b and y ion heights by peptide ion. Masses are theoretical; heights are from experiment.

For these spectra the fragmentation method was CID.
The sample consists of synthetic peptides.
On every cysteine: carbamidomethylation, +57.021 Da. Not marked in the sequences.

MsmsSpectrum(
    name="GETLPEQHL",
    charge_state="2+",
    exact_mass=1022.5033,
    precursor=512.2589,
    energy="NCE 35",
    peaks={187.071: (5, "b2"), 263.635: (1, "y4++"), 269.161: (1, "y2"), 288.119: (13, "b3"), 312.161: (5, "y5++"), 368.703: (1, "y6++"), 397.219: (2, "y3"), 401.203: (27, "b4"), 419.227: (17, "y7++"), 446.712: (3, "b8++"), 483.748: (1, "y8++"), 498.256: (1, "b5"), 526.262: (1, "y4"), 623.315: (100, "y5"), 627.298: (1, "b6"), 736.399: (11, "y6"), 755.357: (1, "b7"), 837.446: (8, "y7"), 892.416: (1, "b8")}
)

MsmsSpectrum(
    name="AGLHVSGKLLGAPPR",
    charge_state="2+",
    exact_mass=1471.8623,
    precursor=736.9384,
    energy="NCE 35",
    peaks={242.150: (1, "b3"), 272.172: (2, "y2"), 311.669: (1, "b7++"), 362.229: (1, "y7++"), 369.224: (32, "y3"), 375.716: (1, "b8++"), 379.209: (19, "b4"), 426.277: (1, "y8++"), 432.259: (2, "b9++"), 440.262: (8, "y4"), 478.277: (33, "b5"), 497.283: (25, "y5"), 498.303: (5, "y10++"), 517.311: (1, "b11++"), 565.309: (13, "b6"), 601.356: (1, "b13++"), 610.367: (18, "y6"), 616.367: (51, "y12++"), 622.331: (6, "b7"), 672.909: (14, "y13++"), 701.420: (7, "y14++"), 723.451: (23, "y7"), 750.426: (6, "b8"), 851.546: (7, "y8"), 863.510: (9, "b9"), 908.568: (32, "y9"), 976.594: (16, "b10"), 995.600: (100, "y10"), 1033.615: (6, "b11"), 1094.668: (39, "y11"), 1104.652: (41, "b12"), 1201.705: (1, "b13"), 1231.727: (2, "y12"), 1298.758: (1, "b14"), 1344.811: (1, "y13")}
)

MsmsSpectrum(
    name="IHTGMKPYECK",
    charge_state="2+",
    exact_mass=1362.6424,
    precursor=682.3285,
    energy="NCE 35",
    peaks={251.150: (43, "b2"), 307.143: (26, "y2"), 348.655: (1, "y5++"), 352.198: (11, "b3"), 383.207: (1, "b7++"), 409.219: (2, "b4"), 412.702: (1, "y6++"), 436.186: (2, "y3"), 478.222: (1, "y7++"), 529.260: (1, "b9++"), 540.260: (12, "b5"), 557.257: (25, "y9++"), 599.249: (3, "y4"), 609.276: (25, "b10++"), 625.786: (54, "y10++"), 668.355: (14, "b6"), 696.302: (36, "y5"), 765.408: (1, "b7"), 824.397: (16, "y6"), 928.471: (5, "b8"), 955.438: (6, "y7"), 1012.459: (45, "y8"), 1057.514: (37, "b9"), 1113.507: (100, "y9"), 1217.544: (6, "b10"), 1250.566: (1, "y10")}
)

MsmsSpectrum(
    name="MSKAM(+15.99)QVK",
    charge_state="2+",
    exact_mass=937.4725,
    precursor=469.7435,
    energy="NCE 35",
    peaks={147.113: (20, "y1"), 219.080: (29, "b2"), 246.181: (15, "y2"), 261.141: (4, "y4++"), 283.127: (10, "b5++"), 347.157: (43, "b6++"), 347.175: (43, "b3"), 360.707: (79, "y6++"), 374.240: (17, "y3"), 404.223: (100, "y7++"), 418.212: (32, "b4"), 521.275: (39, "y4"), 592.312: (99, "y5"), 693.306: (29, "b6"), 720.407: (37, "y6"), 792.374: (53, "b7"), 807.439: (36, "y7")}
)

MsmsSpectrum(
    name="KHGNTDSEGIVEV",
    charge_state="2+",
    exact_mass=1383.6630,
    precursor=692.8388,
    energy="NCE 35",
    peaks={247.129: (2, "y2"), 266.161: (2, "b2"), 323.183: (1, "b3"), 327.154: (1, "b6++"), 346.197: (4, "y3"), 435.191: (1, "b8++"), 437.226: (1, "b4"), 459.281: (1, "y4"), 516.303: (1, "y5"), 520.244: (15, "b10++"), 538.273: (5, "b5"), 569.778: (39, "b11++"), 634.299: (100, "b12++"), 645.345: (4, "y6"), 653.300: (31, "b6"), 732.377: (2, "y7"), 740.332: (3, "b7"), 847.404: (1, "y8"), 869.375: (5, "b8"), 926.396: (3, "b9"), 948.452: (1, "y9"), 1039.480: (21, "b10"), 1062.495: (1, "y10"), 1119.516: (2, "y11"), 1138.549: (22, "b11"), 1256.575: (2, "y12"), 1267.591: (1, "b12")}
)

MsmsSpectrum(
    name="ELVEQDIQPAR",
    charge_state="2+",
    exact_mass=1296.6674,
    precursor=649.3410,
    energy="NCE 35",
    peaks={243.134: (5, "b2"), 246.156: (1, "y2"), 342.202: (4, "b3"), 343.209: (100, "y3"), 350.193: (1, "y6++"), 414.222: (2, "y7++"), 471.245: (48, "b4"), 471.267: (48, "y4"), 478.743: (5, "y8++"), 528.278: (10, "y9++"), 584.352: (13, "y5"), 599.304: (6, "b5"), 699.378: (27, "y6"), 714.330: (6, "b6"), 827.415: (44, "b7"), 827.437: (44, "y7"), 955.473: (49, "b8"), 956.480: (38, "y8"), 1052.526: (1, "b9"), 1055.548: (12, "y9"), 1123.563: (5, "b10")}
)

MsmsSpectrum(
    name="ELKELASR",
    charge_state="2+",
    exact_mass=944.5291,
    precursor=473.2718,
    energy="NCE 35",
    peaks={175.119: (4, "y1"), 243.134: (4, "b2"), 262.151: (14, "y2"), 288.161: (1, "y5++"), 333.188: (29, "y3"), 342.700: (1, "b6++"), 352.208: (57, "y6++"), 371.229: (4, "b3"), 386.216: (1, "b7++"), 408.751: (100, "y7++"), 446.272: (57, "y4"), 500.271: (6, "b4"), 575.315: (77, "y5"), 613.356: (3, "b5"), 684.393: (2, "b6"), 703.410: (20, "y6"), 771.425: (1, "b7"), 816.494: (1, "y7")}
)

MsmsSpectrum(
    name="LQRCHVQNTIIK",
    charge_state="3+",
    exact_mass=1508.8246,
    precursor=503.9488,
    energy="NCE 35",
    peaks={147.113: (5, "y1"), 187.144: (1, "y3++"), 242.150: (7, "b2"), 260.197: (11, "y2"), 279.644: (1, "b4++"), 348.174: (29, "b5++"), 358.719: (1, "y6++"), 373.281: (3, "y3"), 397.708: (48, "b6++"), 408.253: (23, "y7++"), 461.737: (13, "b7++"), 476.782: (6, "y8++"), 518.759: (12, "b8++"), 556.798: (4, "y9++"), 558.282: (2, "b4"), 569.283: (42, "b9++"), 588.372: (18, "y5"), 625.825: (100, "b10++"), 634.848: (32, "y10++"), 682.367: (79, "b11++"), 695.341: (41, "b5"), 698.878: (14, "y11++"), 716.430: (44, "y6"), 794.409: (8, "b6"), 815.499: (15, "y7"), 922.468: (2, "b7"), 952.557: (1, "y8"), 1036.510: (1, "b8"), 1137.558: (1, "b9"), 1250.642: (1, "b10")}
)